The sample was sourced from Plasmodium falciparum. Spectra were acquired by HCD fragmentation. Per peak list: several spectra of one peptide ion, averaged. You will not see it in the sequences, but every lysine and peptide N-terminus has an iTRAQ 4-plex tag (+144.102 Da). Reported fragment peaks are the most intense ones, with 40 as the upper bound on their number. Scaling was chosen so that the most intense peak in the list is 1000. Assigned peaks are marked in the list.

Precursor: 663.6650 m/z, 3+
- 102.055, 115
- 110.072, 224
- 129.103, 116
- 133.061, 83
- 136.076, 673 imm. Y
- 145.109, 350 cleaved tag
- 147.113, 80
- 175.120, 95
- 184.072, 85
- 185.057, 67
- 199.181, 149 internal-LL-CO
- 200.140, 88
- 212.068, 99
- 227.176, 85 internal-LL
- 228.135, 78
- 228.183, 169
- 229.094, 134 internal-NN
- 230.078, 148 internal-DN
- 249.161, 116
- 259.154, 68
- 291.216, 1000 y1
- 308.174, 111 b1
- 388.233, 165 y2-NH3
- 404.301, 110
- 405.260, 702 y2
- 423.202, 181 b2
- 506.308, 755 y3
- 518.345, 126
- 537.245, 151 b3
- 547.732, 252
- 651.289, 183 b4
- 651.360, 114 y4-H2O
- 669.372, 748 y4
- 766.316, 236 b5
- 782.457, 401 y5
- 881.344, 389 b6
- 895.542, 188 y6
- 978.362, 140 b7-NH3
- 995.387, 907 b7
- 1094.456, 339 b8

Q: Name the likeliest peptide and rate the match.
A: YDNNDDNVLLYTNK, probability 99%

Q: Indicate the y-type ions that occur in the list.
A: y1, y2, y3, y4, y5 and y6.